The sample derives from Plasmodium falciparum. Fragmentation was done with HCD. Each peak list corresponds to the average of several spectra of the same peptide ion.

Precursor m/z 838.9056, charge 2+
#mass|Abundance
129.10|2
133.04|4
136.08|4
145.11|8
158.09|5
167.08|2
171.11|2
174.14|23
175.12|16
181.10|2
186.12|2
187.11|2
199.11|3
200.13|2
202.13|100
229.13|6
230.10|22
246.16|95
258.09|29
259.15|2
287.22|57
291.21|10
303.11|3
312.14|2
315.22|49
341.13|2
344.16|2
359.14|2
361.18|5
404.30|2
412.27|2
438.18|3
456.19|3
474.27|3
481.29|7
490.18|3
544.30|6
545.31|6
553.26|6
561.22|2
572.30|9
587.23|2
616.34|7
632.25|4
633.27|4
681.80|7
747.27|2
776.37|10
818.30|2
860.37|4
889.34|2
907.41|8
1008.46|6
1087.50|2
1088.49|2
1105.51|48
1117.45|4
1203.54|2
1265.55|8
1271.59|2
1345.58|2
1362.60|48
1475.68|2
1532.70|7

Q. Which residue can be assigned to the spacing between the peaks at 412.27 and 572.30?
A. Subtraction gives 160.03, which matches the residue mass of cysteine (C) with carbamidomethylation (160.03).

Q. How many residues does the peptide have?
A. 14 residues long.

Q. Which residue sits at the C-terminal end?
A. That is arginine (R).

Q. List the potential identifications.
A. [+144.1021]-GIPC[+57.0215]PTMC[+57.0215]AALDAR
Probability correct: 99%

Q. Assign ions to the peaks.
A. [(133.04, "Imm-C(cam)"), (145.11, "intact tag"), (158.09, "y1-NH3+"), (171.11, "int(PT-CO)"), (174.14, "a1+"), (175.12, "y1+"), (181.10, "int(PT-H2O)"), (199.11, "int(PT)"), (202.13, "b1+"), (229.13, "y2-NH3+"), (230.10, "int(PC[+57.0215]-CO)"), (246.16, "y2+"), (258.09, "int(PC[+57.0215])"), (287.22, "a2+"), (303.11, "int(C[+57.0215]AA)"), (315.22, "b2+"), (341.13, "int(C[+57.0215]PT-H2O)"), (344.16, "y3-NH3+"), (359.14, "int(C[+57.0215]PT)"), (361.18, "y3+"), (412.27, "b3+"), (456.19, "int(PC[+57.0215]PT)"), (474.27, "y4+"), (490.18, "int(C[+57.0215]PTM)"), (544.30, "a4+"), (545.31, "y5+"), (553.26, "y10++"), (561.22, "int(PTMC[+57.0215]A)"), (572.30, "b4+"), (587.23, "int(PC[+57.0215]PTM)"), (616.34, "y6+"), (632.25, "int(PTMC[+57.0215]AA)"), (633.27, "y11++"), (681.80, "y12++"), (747.27, "int(PC[+57.0215]PTMC[+57.0215])"), (776.37, "y7+"), (907.41, "y8+"), (1008.46, "y9+"), (1087.50, "y10-H2O+"), (1088.49, "y10-NH3+"), (1105.51, "y10+"), (1203.54, "b10+"), (1265.55, "y11+"), (1345.58, "y12-NH3+"), (1362.60, "y12+"), (1475.68, "y13+")]

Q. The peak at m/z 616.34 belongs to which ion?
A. Assignment for m/z 616.34: y6+, i.e. the last 6 residues (AALDAR), charge 1+.

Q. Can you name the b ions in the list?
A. b1, b2, b3, b4 and b10.